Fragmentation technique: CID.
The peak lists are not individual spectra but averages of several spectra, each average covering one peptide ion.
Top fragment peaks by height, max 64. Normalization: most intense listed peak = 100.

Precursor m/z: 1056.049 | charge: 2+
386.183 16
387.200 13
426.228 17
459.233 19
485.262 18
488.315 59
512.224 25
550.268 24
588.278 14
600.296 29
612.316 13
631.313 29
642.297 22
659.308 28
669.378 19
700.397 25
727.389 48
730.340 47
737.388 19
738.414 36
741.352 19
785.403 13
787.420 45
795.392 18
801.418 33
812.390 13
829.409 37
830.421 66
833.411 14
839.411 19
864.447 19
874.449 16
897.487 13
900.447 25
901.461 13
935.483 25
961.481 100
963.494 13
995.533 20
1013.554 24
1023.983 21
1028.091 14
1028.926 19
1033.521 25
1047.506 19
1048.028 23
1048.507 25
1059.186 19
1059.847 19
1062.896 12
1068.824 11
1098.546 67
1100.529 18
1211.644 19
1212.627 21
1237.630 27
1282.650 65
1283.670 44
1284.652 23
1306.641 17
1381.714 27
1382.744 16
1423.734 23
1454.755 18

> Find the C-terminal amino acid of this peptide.
Arginine (R).

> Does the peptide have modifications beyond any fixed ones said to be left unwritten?
Yes. Modification(s): carbamidomethylation on C6.

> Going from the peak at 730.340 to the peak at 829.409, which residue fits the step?
The gap equals 99.069 and corresponds to valine (V), which has a residue mass of 99.068.

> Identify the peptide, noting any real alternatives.
TAAAAC(+57.02)LAVALHSSSPDLTVR (confident, 99%)

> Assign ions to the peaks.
{"488.315": "y4", "700.397": "y6", "787.420": "y7", "874.449": "y8", "961.481": "y9", "1098.546": "y10", "1211.644": "y11", "1282.650": "y12", "1381.714": "y13", "659.308": "b7", "730.340": "b8", "829.409": "b9", "900.447": "b10", "1013.554": "b11", "1237.630": "b13", "812.390": "b17 2+", "995.533": "b11-H2O", "1306.641": "b14-H2O", "631.313": "a7", "801.418": "a9", "1047.506": "prec-NH3 2+", "901.461": "b10 isotope", "1212.627": "y11 isotope", "1283.670": "y12 isotope", "1284.652": "y12 2nd isotope"}

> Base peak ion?
The peak at m/z 961.481 is assigned to y9, which represents the last 9 residues (SSSPDLTVR), charge 1+.

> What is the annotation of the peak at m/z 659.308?
The peak at m/z 659.308 comes from b7, that is, the first 7 residues (TAAAACL), charge 1+.

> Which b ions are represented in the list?
b7, b8, b9, b10, b11, b13 and b17.

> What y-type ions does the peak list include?
y4, y6, y7, y8, y9, y10, y11, y12 and y13.